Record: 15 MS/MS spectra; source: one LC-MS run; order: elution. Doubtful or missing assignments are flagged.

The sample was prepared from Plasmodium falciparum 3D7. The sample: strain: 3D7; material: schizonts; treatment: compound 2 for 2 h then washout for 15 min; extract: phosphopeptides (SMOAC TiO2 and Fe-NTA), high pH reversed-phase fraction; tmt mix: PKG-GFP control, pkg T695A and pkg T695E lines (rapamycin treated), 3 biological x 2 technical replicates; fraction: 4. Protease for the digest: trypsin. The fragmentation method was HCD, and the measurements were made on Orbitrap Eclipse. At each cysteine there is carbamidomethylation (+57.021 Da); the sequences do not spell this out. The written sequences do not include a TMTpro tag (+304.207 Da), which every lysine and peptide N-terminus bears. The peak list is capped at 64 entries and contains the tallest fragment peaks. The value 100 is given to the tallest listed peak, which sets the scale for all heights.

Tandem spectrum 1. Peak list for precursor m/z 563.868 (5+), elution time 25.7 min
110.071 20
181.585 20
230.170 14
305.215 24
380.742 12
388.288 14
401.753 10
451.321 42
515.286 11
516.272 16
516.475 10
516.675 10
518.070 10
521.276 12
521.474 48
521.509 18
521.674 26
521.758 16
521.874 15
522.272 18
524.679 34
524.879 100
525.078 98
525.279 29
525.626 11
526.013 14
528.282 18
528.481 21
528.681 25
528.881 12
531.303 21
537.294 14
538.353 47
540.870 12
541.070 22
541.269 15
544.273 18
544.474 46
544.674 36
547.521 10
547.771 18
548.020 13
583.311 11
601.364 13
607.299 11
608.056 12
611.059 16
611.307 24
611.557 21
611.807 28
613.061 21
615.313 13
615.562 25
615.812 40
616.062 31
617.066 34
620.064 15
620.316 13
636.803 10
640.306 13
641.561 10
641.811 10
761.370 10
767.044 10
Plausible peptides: unidentified

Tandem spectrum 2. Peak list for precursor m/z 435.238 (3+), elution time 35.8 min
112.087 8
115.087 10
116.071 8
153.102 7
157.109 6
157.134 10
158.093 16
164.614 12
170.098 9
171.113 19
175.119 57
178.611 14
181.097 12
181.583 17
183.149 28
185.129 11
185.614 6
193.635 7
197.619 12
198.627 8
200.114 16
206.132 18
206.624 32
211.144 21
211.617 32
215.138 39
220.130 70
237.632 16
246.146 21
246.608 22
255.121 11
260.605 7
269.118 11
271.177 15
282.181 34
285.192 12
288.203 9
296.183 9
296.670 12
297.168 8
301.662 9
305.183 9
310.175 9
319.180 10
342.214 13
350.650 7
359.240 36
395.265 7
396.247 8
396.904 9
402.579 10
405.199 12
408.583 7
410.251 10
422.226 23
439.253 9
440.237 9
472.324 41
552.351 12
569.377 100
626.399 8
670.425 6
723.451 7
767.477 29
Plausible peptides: not identified

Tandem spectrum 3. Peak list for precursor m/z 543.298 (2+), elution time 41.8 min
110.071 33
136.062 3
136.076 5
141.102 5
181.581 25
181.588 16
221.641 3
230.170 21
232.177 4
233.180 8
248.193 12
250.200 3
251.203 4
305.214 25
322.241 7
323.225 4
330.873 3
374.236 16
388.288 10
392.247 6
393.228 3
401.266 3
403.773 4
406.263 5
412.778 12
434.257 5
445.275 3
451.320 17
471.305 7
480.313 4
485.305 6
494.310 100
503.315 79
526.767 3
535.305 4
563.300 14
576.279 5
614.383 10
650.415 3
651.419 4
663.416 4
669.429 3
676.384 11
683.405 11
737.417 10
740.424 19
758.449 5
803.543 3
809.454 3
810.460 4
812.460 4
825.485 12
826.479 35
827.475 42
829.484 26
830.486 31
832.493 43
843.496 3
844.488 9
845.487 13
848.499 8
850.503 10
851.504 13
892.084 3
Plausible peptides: no peptide assigned

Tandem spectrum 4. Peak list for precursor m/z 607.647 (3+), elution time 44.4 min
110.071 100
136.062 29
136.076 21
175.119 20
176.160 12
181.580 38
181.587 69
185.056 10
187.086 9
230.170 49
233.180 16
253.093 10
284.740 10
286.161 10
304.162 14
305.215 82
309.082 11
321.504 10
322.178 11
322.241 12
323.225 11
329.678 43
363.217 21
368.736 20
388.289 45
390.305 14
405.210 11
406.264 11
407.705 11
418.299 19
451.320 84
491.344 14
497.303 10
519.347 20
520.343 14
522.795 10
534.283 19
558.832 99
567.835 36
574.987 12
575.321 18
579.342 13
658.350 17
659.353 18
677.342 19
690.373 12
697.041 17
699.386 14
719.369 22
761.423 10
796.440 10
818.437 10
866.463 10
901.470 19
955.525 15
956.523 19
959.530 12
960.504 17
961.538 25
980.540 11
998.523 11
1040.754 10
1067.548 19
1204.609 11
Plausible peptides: not identified

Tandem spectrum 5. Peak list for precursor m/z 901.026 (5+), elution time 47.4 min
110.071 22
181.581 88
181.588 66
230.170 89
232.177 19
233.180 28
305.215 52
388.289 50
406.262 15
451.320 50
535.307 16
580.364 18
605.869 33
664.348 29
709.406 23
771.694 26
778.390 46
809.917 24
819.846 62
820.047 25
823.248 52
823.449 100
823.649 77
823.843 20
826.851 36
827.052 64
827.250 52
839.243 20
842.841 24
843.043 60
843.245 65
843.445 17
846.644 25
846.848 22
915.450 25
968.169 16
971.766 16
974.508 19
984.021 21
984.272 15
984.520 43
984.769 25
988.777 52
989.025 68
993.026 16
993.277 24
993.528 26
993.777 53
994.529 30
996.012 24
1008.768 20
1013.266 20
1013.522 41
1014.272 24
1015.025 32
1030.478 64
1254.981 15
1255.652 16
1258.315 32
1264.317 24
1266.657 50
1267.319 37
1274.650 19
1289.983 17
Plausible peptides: unidentified

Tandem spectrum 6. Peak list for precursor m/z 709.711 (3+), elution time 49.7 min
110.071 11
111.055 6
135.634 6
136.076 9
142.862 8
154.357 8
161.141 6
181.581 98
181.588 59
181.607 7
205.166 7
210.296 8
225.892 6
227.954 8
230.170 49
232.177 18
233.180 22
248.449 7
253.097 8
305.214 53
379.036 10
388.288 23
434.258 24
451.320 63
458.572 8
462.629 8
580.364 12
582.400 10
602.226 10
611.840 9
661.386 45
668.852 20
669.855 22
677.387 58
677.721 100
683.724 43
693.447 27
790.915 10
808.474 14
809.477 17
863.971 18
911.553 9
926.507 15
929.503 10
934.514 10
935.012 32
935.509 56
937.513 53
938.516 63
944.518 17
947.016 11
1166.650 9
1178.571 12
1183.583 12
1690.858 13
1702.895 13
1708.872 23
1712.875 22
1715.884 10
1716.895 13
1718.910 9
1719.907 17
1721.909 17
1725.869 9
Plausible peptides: not identified

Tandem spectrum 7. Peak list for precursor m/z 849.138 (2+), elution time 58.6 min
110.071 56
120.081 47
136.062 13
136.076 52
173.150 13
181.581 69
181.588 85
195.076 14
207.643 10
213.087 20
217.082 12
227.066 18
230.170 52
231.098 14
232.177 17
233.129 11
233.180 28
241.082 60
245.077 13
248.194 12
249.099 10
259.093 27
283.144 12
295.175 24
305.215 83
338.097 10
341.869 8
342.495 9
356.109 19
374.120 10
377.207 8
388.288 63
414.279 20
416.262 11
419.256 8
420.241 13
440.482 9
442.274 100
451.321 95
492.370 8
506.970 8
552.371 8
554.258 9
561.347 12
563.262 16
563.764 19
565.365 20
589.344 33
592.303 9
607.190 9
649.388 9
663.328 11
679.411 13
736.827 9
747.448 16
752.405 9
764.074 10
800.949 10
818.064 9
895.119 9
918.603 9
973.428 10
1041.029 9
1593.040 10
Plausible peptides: unassigned

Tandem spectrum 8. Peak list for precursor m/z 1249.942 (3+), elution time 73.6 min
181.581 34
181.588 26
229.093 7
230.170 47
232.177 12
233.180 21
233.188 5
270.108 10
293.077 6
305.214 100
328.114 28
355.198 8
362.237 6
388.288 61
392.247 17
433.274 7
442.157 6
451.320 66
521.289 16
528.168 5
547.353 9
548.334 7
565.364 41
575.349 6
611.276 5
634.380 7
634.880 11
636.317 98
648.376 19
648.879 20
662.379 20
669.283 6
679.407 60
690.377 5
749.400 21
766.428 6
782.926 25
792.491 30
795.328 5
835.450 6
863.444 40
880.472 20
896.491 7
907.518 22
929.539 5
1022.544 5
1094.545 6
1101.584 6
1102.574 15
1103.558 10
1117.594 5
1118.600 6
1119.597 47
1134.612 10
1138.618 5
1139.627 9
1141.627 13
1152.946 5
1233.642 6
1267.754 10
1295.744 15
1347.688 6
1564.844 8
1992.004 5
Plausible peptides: unidentified

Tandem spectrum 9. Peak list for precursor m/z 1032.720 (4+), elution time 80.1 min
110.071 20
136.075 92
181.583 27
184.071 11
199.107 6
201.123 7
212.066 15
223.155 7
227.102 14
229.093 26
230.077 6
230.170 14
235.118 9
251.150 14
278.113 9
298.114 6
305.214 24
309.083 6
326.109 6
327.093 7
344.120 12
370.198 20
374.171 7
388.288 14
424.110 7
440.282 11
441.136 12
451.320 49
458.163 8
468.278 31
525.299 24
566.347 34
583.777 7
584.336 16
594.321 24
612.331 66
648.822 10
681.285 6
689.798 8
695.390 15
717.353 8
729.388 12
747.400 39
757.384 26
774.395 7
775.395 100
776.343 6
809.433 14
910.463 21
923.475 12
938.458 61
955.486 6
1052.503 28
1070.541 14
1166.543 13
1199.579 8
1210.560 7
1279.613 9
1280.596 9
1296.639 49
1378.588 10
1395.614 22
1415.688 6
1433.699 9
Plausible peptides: not identified

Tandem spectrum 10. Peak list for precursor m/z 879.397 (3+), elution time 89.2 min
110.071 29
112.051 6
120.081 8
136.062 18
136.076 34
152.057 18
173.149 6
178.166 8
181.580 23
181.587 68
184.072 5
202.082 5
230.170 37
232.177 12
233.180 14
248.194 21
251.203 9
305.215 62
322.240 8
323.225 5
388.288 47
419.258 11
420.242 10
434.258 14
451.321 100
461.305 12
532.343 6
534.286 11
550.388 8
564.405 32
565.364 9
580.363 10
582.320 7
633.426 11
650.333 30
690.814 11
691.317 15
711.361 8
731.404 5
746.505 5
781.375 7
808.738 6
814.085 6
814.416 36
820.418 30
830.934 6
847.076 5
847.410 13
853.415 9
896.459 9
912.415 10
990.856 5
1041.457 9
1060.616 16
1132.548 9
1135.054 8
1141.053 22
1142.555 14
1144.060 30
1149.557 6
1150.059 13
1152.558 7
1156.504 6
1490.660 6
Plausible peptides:
  ETDMMENRS[+79.9663]PGCLS[+79.9663]LK | confident, 98%
Calculated monoisotopic mass: 2635.1744 Da
Cleavages seen: 8 of 15
Ion assignments: y1 = 451.321 | whole tag = 305.215 | y2 = 564.405 | b3 = 650.333 | y7-H3PO4 = 1060.616 | b9-H3PO4 2+ isotope = 691.317 | b1 = 434.258 | b9-H3PO4 2+ = 690.814 | y3-H3PO4 = 633.426 | b5 = 912.415 | b6 = 1041.457 | b4 = 781.375 | y4-H3PO4 = 746.505 | y3 = 731.404

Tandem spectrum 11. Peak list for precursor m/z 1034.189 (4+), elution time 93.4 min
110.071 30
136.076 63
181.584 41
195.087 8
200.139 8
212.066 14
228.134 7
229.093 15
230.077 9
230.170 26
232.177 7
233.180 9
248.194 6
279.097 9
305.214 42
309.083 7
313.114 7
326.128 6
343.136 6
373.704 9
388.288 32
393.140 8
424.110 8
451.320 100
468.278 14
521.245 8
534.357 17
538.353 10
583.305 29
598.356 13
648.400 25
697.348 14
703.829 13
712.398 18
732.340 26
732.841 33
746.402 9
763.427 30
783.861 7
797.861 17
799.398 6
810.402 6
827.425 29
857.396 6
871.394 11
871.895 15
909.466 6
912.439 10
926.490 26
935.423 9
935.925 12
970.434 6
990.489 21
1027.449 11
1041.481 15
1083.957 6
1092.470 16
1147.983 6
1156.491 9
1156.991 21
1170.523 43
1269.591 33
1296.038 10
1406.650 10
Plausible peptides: not identified

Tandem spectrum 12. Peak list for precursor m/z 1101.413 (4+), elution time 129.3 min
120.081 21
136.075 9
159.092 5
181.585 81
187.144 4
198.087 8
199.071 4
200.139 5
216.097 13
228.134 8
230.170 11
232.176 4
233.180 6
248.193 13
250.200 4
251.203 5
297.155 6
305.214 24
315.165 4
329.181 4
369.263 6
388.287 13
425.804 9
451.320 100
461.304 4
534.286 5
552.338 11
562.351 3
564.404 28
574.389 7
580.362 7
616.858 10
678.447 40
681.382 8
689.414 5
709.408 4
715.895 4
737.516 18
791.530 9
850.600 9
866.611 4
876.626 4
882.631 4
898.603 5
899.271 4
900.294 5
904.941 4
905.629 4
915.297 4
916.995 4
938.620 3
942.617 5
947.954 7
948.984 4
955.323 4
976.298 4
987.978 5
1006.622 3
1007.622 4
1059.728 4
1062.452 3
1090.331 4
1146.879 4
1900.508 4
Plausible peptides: no reliable match

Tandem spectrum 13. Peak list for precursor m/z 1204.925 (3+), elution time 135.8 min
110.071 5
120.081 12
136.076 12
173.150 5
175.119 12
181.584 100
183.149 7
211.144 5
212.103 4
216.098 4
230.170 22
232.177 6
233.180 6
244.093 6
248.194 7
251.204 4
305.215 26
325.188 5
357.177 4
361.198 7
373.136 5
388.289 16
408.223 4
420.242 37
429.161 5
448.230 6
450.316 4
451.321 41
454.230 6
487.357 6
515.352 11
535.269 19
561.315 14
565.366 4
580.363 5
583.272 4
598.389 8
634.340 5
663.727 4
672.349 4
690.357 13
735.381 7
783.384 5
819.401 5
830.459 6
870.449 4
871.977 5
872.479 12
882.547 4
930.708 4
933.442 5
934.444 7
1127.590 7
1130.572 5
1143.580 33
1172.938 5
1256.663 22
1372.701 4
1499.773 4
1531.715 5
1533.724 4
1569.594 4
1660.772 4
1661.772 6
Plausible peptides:
  NDVTY[+79.9663]TKLDTIECDIPINEELSWR | unlikely, 35%
  NDVT[+79.9663]YTKLDTIECDIPINEELSWR | unlikely, 30%
  NDVTYTKLDT[+79.9663]IECDIPINEELSWR | unlikely, 10%
  NDVTYT[+79.9663]KLDTIECDIPINEELSWR | unlikely, 10%
The peaks do not settle the modification site.
Ion assignments (best match): y9 = 1143.580 | whole tag = 305.215 | y10 = 1256.663 | y4 = 561.315 | y5 = 690.357 | y1 = 175.119 | imm(Y) = 136.076 | y2 = 361.198 | internal-PINE = 454.230 | y13 isotope = 1661.772 | y3 = 448.230 | internal-NEE = 373.136 | y7 = 933.442 | y6 = 819.401 | y12 = 1531.715 | internal-PIN = 325.188 | internal-PINEE = 583.272 | y5-H2O = 672.349 | internal-INE = 357.177 | y13 = 1660.772

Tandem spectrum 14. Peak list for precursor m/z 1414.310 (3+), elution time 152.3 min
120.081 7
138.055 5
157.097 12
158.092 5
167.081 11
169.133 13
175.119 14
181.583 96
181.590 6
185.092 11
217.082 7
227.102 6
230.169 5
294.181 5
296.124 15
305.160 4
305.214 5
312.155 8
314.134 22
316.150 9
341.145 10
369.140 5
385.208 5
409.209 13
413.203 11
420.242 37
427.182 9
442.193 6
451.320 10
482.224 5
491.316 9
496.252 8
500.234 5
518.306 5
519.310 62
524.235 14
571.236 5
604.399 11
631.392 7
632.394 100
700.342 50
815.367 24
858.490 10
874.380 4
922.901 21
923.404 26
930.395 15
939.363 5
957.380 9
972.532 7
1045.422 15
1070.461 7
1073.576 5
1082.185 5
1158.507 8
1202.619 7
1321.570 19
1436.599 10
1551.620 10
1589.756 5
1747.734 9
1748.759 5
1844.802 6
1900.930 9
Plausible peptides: unknown

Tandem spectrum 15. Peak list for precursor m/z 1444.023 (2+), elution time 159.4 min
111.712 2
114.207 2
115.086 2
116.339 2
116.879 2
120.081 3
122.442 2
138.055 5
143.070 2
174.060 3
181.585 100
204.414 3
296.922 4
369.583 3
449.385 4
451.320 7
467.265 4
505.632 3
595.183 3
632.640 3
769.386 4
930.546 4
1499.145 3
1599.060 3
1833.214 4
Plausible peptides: none found